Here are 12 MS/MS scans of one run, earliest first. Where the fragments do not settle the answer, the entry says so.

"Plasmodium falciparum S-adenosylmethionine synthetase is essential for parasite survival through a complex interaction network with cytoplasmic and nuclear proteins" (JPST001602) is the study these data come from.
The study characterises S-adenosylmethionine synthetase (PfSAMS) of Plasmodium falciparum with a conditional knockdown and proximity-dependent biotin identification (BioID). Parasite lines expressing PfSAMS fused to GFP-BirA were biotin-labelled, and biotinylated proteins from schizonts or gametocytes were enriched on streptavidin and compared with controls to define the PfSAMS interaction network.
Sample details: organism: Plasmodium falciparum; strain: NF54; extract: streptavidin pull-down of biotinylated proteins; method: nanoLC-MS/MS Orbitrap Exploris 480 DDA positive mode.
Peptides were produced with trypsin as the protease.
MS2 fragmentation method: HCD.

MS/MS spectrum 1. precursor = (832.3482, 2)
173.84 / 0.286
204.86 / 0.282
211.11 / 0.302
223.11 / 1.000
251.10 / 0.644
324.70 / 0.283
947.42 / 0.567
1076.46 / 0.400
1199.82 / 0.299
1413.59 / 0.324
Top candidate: SYSSYENQNDDVSR (uncertain)
Annotation:
  223.11 a2
  251.10 b2
  947.42 y8
  1076.46 y9
  1413.59 y12

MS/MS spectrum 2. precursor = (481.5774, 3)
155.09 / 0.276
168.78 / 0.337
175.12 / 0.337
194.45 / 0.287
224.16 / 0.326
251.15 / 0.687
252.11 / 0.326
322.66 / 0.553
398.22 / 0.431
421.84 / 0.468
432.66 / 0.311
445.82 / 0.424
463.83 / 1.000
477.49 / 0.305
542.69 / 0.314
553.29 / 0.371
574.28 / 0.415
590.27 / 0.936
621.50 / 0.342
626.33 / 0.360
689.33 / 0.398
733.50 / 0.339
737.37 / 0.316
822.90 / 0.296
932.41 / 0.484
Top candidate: (pyro)-QNIHNVQDIHNK (probable)
Molecular formula: C61H95N21O20 | Explained intensity: 23% | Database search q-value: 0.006 | Stretches of unproven order: Q1-N5, D8-I9, H10-K12
Annotation:
  398.22 y3
  590.27 b5
  626.33 y5
  689.33 b6
  737.37 y6-NH3

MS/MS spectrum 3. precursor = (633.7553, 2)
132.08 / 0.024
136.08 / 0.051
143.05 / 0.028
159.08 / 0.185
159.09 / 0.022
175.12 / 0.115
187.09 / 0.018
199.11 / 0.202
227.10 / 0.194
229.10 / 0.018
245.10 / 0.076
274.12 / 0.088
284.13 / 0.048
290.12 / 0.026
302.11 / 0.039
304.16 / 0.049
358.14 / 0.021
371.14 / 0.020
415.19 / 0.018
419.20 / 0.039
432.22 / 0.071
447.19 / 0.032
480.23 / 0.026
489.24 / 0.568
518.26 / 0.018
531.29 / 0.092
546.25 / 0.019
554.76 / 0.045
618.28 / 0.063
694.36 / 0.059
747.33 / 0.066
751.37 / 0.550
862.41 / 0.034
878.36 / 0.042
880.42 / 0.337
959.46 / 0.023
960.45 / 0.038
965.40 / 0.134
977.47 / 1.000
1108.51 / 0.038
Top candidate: DWSMEGQEER (probable)
Molecular formula: C51H75N15O21S | Explained intensity: 14% | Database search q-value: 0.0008 | Stretches of unproven order: D1-W2, G6-E8
Annotation:
  159.09 imm W
  175.12 y1
  274.12 a2
  302.11 b2
  304.16 y2
  371.14 b3-H2O
  415.19 y3-H2O
  618.28 y5
  747.33 y6
  878.36 y7
  965.40 y8
Probable second peptide in the scan: SAMPEGYVQER, 2+, precursor 633.79. Ions: b2 159.08, b3 290.12, y3 432.22, y4 531.29, y5 694.36, y6 751.37, y7 880.42, y8 977.47, y9 1108.51

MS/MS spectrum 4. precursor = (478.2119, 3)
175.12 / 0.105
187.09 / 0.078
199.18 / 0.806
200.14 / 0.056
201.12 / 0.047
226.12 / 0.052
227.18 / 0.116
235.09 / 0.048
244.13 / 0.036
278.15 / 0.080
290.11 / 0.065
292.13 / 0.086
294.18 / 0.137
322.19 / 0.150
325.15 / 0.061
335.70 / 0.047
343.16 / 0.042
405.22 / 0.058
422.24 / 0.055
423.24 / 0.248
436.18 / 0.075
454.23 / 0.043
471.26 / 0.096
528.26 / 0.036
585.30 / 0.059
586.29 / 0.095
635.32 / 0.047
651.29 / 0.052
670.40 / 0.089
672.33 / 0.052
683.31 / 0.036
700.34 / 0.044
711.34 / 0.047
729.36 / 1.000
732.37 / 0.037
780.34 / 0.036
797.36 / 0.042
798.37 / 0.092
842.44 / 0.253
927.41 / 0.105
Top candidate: MMDKEYDELMK (probable)
Molecular formula: C60H97N13O21S3 | Explained intensity: 9% | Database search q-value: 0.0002 | Stretches of unproven order: M2-D3, Y6-L9, M10-K11
Annotation:
  235.09 a2
  278.15 y2
  528.26 y8^2
  651.29 y10^2
  798.37 y6
  927.41 y7
Probable second peptide in the scan: KNEVFNNYTFR, 3+, precursor 477.91. Ions: y1 175.12, y2 322.19, y3 423.24, b4 471.26, y4 586.29, y5 700.34, b6 732.37

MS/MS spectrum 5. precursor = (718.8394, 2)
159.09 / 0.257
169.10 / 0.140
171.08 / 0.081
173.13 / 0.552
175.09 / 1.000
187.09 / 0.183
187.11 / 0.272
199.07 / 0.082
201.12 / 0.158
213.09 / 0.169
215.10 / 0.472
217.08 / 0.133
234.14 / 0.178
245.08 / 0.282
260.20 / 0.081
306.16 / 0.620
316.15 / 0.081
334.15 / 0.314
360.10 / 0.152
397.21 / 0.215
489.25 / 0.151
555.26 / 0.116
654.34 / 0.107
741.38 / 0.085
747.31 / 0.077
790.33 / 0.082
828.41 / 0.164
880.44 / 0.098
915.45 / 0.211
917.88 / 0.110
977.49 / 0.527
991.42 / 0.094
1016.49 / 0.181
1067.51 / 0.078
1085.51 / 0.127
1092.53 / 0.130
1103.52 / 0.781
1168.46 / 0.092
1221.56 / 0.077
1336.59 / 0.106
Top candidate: FWSTSSSGSIYSK (secure)
Molecular formula: C65H93N15O22 | Explained intensity: 37% | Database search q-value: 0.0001 | Stretches of unproven order: F1-W2, G8-I10, S12-K13
Annotation:
  159.09 imm W
  234.14 y2
  306.16 a2
  334.15 b2
  397.21 y3
  654.34 y6
  741.38 y7
  828.41 y8
  915.45 y9
  1016.49 y10
  1085.51 y11-H2O
  1103.52 y11

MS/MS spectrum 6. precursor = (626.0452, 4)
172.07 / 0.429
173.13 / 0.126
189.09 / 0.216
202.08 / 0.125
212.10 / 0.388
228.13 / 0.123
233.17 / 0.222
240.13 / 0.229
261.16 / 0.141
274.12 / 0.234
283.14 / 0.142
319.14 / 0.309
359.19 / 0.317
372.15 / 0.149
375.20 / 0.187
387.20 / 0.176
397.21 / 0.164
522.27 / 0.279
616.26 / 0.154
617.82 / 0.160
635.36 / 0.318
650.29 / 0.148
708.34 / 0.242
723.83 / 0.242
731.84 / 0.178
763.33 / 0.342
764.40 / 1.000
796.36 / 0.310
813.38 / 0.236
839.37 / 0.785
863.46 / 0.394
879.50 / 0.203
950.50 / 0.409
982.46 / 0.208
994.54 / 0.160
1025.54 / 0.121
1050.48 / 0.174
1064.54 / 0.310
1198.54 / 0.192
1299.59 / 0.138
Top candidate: KEDENFIYSNYEHVETQVEK (uncertain)
Annotation:
  240.13 b2-H2O
  616.26 b5
  731.84 y12^2
  763.33 b6
  813.38 y13^2
Probable second peptide in the scan: GNFLFTSESVNEGHPDK, 3+, precursor 626.63. Ions: b2 172.07, b3 319.14, y3 359.19, y7 796.36, y9 982.46, y11 1198.54

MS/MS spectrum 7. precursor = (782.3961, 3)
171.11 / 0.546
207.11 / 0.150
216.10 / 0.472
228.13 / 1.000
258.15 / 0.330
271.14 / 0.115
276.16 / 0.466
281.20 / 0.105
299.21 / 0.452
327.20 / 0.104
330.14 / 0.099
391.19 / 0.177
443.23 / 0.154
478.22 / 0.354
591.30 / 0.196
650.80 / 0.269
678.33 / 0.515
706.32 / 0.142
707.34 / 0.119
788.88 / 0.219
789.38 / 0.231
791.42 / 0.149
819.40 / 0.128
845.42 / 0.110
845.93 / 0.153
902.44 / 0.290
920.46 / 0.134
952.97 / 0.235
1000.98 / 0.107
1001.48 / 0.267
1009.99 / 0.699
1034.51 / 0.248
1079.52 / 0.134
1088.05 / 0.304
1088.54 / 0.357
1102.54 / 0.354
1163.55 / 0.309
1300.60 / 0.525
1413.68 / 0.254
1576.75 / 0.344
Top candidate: GLGVNTNIYLHENEISLSDEK (secure)
Molecular formula: C101H161N27O37 | Explained intensity: 89% | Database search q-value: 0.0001 | Stretches of unproven order: G1-L2, E20-K21
Annotation:
  171.11 b2
  216.10 internal NT
  228.13 b3
  258.15 y2-H2O
  271.14 internal GVN
  276.16 y2
  299.21 a4
  327.20 b4
  330.14 internal NTN
  391.19 y3
  443.23 internal NTNI
  478.22 y4
  591.30 y5
  650.80 y11^2
  678.33 y6
  707.34 y12^2
  788.88 y13^2
  789.38 y13^2 isotope
  791.42 y7
  845.42 y14^2
  845.93 y14^2 isotope
  902.44 y15^2
  920.46 y8
  952.97 y16^2
  1000.98 y17-H2O^2
  1001.48 y17-NH3^2
  1009.99 y17^2
  1034.51 y9
  1079.52 y19-NH3^2
  1088.05 y19^2
  1163.55 y10
  1300.60 y11
  1413.68 y12
  1576.75 y13

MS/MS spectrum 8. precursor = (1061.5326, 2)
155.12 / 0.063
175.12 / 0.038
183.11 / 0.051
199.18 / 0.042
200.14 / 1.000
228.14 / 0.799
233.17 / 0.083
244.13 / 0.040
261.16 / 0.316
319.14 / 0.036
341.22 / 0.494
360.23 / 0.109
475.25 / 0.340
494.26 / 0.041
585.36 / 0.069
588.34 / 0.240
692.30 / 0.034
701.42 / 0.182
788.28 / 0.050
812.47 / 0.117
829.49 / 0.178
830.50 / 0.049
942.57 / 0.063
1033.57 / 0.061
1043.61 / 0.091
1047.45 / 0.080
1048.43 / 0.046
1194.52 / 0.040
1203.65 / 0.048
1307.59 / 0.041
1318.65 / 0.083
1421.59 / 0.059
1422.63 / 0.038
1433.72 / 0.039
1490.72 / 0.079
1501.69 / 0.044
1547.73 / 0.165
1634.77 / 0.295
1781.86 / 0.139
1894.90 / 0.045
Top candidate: NILFSGGDDC(cam)TIQIIDVNK (secure)
Molecular formula: C91H148N24O32S | Explained intensity: 81% | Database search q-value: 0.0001 | Stretches of unproven order: N1-I2, N18-K19
Annotation:
  200.14 a2
  228.14 b2
  244.13 y2-NH3
  261.16 y2
  341.22 b3
  360.23 y3
  475.25 y4
  588.34 y5
  701.42 y6
  829.49 y7
  942.57 y8
  1043.61 y9
  1203.65 y10
  1318.65 y11
  1433.72 y12
  1490.72 y13
  1547.73 y14
  1634.77 y15
  1781.86 y16
  1894.90 y17

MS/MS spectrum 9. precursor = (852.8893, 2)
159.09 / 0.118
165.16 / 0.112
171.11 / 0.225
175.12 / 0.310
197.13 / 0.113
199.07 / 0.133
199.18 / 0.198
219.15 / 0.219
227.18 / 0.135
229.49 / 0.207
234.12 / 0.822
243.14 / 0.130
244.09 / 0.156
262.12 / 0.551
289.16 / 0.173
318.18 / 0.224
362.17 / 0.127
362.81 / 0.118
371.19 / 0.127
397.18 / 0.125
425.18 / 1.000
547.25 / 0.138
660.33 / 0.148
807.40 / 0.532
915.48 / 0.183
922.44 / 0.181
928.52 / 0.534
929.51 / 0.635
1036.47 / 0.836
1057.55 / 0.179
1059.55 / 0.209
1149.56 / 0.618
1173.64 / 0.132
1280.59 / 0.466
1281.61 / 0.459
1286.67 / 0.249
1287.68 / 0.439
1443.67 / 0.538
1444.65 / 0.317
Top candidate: NFYMINDFLEENR (secure)
Molecular formula: C76H109N19O24S | Explained intensity: 54% | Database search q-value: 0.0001 | Stretches of unproven order: N1-F2
Annotation:
  175.12 y1
  234.12 a2
  243.14 internal LE
  244.09 internal EN
  262.12 b2
  289.16 y2
  425.18 b3
  547.25 y4
  660.33 y5
  807.40 y6
  922.44 y7
  1036.47 y8
  1149.56 y9
  1280.59 y10
  1443.67 y11

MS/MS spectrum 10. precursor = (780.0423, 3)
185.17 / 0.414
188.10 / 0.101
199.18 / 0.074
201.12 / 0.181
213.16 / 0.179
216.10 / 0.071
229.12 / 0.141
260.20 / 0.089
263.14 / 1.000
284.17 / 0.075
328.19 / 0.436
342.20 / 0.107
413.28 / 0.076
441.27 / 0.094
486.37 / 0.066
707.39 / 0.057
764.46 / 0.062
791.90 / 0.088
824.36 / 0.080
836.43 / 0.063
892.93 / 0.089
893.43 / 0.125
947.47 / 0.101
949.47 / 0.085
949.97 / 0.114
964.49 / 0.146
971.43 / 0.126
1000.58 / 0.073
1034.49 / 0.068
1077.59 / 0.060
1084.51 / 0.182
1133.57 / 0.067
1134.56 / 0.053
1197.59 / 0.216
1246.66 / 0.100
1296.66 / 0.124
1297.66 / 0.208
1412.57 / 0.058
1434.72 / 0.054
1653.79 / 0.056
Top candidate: NTENNLSMEDLIQEYFIHK (probable)
Molecular formula: C102H156N26O35S | Explained intensity: 13% | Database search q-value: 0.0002 | Stretches of unproven order: N1-T2, E3-M8, E9-L11, Y15-I17, H18-K19
Annotation:
  188.10 a2
  216.10 b2
  284.17 y2
  707.39 y5
  836.43 y6
  947.47 y7-NH3
  964.49 y7
  1077.59 y8
  1434.72 y11

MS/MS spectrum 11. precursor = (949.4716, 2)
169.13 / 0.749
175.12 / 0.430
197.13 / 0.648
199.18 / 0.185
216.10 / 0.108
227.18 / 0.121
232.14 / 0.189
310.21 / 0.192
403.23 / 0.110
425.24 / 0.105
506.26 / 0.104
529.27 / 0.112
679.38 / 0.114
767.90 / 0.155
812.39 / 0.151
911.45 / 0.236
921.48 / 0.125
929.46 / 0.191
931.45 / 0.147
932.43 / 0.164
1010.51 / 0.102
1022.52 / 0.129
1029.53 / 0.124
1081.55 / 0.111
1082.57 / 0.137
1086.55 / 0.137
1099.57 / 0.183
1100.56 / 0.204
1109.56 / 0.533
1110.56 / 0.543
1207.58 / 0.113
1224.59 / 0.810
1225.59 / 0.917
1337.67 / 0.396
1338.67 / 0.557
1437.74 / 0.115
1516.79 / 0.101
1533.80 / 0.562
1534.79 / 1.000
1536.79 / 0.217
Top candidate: (ac)-MFFTYVVRPGEAPEGR (probable)
Molecular formula: C87H128N22O24S | Explained intensity: 9% | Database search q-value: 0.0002 | Stretches of unproven order: M1-R8, P9-E11, A12-E14
Annotation:
  175.12 y1
  232.14 y2
  529.27 y5
  812.39 y8
  1086.55 b8

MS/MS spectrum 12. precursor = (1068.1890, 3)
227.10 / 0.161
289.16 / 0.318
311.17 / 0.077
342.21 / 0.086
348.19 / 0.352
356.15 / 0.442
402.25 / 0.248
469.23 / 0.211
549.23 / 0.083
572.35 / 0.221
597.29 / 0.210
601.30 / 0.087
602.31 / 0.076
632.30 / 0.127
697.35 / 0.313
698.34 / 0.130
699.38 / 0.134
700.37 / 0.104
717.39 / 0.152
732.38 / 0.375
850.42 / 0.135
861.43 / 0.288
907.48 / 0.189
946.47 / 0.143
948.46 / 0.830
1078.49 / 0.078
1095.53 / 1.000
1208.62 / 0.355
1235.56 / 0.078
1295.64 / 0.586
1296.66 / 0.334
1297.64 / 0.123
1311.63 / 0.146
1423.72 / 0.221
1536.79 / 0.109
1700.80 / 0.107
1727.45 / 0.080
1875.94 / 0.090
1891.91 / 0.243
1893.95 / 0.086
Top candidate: SIFVGNVDYSTQPEELQSLFSEC(cam)GLINR (secure)
Molecular formula: C140H216N36O48S | Explained intensity: 77% | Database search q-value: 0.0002 | Stretches of unproven order: S1-F3, V4-V7, D8-Q12, P13-E15, G24-L25, N27-R28
Annotation:
  227.10 internal PE
  289.16 y2
  348.19 b3
  356.15 internal PEE
  402.25 y3
  469.23 internal PEEL
  572.35 y5
  597.29 internal PEELQ
  601.30 b6-NH3
  699.38 b7-H2O
  700.37 b7-NH3
  717.39 b7
  732.38 y6
  861.43 y7
  946.47 y16^2
  948.46 y8
  1078.49 y9-NH3
  1095.53 y9
  1208.62 y10
  1295.64 y11
  1311.63 b12
  1423.72 y12
  1536.79 y13
  1891.91 y16